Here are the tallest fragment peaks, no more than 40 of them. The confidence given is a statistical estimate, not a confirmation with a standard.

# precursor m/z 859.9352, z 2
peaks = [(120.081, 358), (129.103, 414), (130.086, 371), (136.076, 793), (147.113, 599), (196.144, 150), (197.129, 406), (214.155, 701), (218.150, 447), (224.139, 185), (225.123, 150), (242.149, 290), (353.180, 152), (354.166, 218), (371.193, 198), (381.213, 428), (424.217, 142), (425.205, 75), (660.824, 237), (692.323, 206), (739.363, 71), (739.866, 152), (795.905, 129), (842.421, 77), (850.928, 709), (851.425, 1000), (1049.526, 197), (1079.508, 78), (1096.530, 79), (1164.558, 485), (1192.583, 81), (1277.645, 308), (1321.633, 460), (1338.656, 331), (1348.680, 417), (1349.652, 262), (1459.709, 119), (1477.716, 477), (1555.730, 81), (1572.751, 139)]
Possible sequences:
* QLEAIDQLYLEYAK with a sodium ion in place of a proton (+21.982 Da); the site is not settled, probability 0.90
Measured neutral mass: 1717.856 Da
Fragment ions:
129.103 → y1-H2O+
130.086 → y1-NH3+
136.076 → immonium Y
147.113 → y1+
214.155 → a2+
218.150 → y2+
224.139 → b2-H2O+
225.123 → b2-NH3+
242.149 → b2+
353.180 → b3-H2O+
354.166 → b3-NH3+
371.193 → b3+
381.213 → y3+
424.217 → b4-H2O+
425.205 → b4-NH3+
739.363 → y12++
795.905 → y13++
850.928 → prec-H2O++
851.425 → prec-NH3++
1049.526 → y8+
1164.558 → y9+
1277.645 → y10+
1321.633 → b11-NH3+
1338.656 → b11+
1348.680 → y11+
1459.709 → y12-H2O+
1477.716 → y12+
1555.730 → b13-NH3+
1572.751 → b13+

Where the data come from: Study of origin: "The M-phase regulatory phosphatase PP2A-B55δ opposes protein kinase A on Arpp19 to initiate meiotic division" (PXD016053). The sample is from Xenopus laevis. The peptides result from digestion with trypsin. The instrument in this experiment was Q Exactive Plus.